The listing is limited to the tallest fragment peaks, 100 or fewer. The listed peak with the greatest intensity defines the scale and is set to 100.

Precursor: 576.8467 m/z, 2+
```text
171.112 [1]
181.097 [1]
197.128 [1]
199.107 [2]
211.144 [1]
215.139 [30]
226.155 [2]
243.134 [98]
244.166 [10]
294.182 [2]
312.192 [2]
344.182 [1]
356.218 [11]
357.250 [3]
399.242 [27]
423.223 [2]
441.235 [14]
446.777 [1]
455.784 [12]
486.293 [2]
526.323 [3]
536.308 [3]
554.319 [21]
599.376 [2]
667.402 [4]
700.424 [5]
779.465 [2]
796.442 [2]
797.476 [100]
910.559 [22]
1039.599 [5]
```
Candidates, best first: {"LEIPTLEIPK": "99%"}
Theoretical neutral mass: 1151.6802 Da; Mass error: -1.2 ppm; Cleavages seen: 8 of 9; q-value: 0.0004; Observed mass: 1151.679 Da; Order taken from the database: P9-K10
Fragment matches:
mz,ion
171.112,PT-CO internal
181.097,PT-H2O internal
199.107,PT internal
211.144,IP internal
215.139,a2
226.155,y2-H2O
243.134,b2
244.166,y2
294.182,IPT-H2O internal
312.192,IPT internal
344.182,TLE internal
356.218,b3
357.250,y3
399.242,y7^2
441.235,EIPT internal
446.777,y8-H2O^2
455.784,y8^2
486.293,y4
526.323,a5
536.308,b5-H2O
554.319,b5
599.376,y5
667.402,b6
700.424,y6
779.465,y7-H2O
796.442,b7
797.476,y7
910.559,y8
1039.599,y9

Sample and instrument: The study's record names Yarrowia lipolytica and Rhodotorula toruloides. Sample details: strain: IFO0880; material: cells; method: label-free data-dependent acquisition, Orbitrap Fusion Lumos. The proteins underwent trypsin digestion. The fragments were produced by HCD.